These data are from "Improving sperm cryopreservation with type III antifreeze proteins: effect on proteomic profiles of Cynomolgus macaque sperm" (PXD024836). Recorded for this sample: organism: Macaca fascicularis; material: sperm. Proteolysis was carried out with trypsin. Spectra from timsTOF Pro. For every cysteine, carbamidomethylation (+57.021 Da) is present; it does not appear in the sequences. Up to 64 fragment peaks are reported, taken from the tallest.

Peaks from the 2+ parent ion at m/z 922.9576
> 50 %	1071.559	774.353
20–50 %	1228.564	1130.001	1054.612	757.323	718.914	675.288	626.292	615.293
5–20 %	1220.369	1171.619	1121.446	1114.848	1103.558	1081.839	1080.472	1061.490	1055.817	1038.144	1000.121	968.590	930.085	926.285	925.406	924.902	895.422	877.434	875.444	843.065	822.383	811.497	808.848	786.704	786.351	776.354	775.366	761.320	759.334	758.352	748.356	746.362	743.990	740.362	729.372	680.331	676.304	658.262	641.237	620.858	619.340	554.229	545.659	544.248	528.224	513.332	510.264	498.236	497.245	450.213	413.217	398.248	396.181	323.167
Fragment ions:
y(4)	398.248
y(6)	615.293
y(8)	875.444
y(10)	1071.559
b(5)	544.248
b(6)	675.288
b(7)	774.353
b(6)-NH3	658.262
b(7)-NH3	757.323
a(7)	746.362
Assignment: MQGNLMVPVFIGCPPGK
Posterior probability: 0.90
Mods: only the fixed ones
Monoisotopic mass: 1843.9147 Da
Bonds covered: 6 of 16
Measured neutral mass: 1843.901 Da